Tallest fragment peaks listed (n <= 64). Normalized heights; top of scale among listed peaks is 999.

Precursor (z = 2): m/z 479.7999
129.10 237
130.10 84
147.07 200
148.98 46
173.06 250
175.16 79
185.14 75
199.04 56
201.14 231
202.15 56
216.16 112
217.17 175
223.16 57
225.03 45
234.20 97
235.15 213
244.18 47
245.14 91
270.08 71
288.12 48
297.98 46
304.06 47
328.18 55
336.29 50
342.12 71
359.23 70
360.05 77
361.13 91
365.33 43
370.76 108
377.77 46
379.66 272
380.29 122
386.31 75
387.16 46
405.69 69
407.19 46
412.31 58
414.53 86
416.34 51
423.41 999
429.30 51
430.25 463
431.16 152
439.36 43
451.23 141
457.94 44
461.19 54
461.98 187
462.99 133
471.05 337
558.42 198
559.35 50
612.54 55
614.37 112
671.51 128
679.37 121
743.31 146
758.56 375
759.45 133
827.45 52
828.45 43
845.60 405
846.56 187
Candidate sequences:
1. ISSIKPVSK	0.99
Formula: C43H79N11O13
Monoisotopic mass: 957.5859 Da
Backbone bonds with an ion: 7 of 8
Measured neutral mass: 957.585 Da
Order taken from the database: P6-V7
Fragment matches: {"423.41": "y8 2+", "430.25": "y4", "845.60": "y8", "758.56": "y7", "471.05": "precursor-H2O 2+", "173.06": "a2", "129.10": "y1-H2O", "201.14": "b2", "147.07": "y1", "558.42": "y5", "846.56": "y8 13C", "217.17": "y2-NH3", "431.16": "y4 13C", "759.45": "y7 13C", "671.51": "y6", "234.20": "y2", "412.31": "y4-H2O", "336.29": "y6 2+", "559.35": "y5 13C", "288.12": "b3"}

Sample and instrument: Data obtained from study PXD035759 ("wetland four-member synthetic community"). Recorded for this sample: organism: Ruminiclostridium cellulolyticum + Desulfovibrio vulgaris + Methanospirillum hungatei + Methanosaeta concilii; strain: H10 + Hildenborough + JF-1 + GP6; material: cells (quad-culture cell pellet); medium: modified VM medium with 10 g/L cellulose. The proteins had been digested by trypsin. How were the spectra acquired? On LTQ Orbitrap Elite, using HCD. MS2 resolution: low (0.5 m/z tolerance).